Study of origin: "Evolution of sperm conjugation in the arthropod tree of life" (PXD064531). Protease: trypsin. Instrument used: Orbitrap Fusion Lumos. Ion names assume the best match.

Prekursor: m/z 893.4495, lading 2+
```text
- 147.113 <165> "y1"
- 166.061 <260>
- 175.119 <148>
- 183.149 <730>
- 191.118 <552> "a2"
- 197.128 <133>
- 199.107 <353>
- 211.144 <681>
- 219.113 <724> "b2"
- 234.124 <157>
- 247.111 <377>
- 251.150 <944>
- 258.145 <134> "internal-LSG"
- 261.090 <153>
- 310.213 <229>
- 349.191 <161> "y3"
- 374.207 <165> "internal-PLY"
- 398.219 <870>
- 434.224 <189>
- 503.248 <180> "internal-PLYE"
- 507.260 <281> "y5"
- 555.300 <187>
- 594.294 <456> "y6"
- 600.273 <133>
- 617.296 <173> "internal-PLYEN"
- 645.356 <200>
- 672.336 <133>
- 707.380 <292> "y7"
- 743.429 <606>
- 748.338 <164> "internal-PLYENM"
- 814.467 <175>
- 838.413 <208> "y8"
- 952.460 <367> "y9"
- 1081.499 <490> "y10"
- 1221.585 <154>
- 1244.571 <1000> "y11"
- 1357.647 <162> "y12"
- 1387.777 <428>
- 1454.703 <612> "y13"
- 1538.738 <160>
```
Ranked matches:
  AFIPLYENMLSGTAMK (prob. 99%)
Modified residues: none
Formula: C81H128N18O23S2
Precursor neutral mass: 1784.884 Da
Residues whose order the peaks leave open: A1-F2, G12-T13, A14-M15